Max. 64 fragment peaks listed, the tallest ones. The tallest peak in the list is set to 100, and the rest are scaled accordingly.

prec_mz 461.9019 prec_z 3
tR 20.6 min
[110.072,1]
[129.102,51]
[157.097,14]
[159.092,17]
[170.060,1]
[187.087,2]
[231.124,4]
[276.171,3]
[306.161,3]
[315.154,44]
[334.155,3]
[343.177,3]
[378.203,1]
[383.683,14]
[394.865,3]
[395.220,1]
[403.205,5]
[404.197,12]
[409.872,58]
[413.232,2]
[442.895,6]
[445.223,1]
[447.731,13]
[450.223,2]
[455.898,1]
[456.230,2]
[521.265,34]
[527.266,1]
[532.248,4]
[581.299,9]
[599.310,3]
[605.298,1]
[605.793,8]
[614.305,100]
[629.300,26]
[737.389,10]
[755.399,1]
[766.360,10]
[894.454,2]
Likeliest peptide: GVWFKHPENNR (very high)
Chemical formula: C63H90N20O16 | Calculated monoisotopic mass: 1382.6844 Da | Share of listed intensity explained: 92% | Bond coverage: 9 of 10 | Observed mass: 1382.684 Da
Marked peaks:
  110.072 imm(H)
  129.102 a2
  157.097 b2
  159.092 imm(W)
  276.171 internal FK
  306.161 internal WF-28
  315.154 y5(2+)
  334.155 internal WF
  343.177 b3
  378.203 b6(2+)
  383.683 y6(2+)
  403.205 y3
  409.872 y9(3+)
  413.232 internal FKH
  442.895 y10(3+)
  447.731 y7(2+)
  455.898 parent-18(3+)
  456.230 parent-17(3+)
  521.265 y8(2+)
  532.248 y4
  599.310 internal WFKH
  605.298 b10(2+)
  605.793 y9-17(2+)
  614.305 y9(2+)
  629.300 y5
  737.389 b6-18
  755.399 b6
  766.360 y6
  894.454 y7

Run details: The sample: run type: standard. How were the ions fragmented? By HCD. Source: synthetic peptides.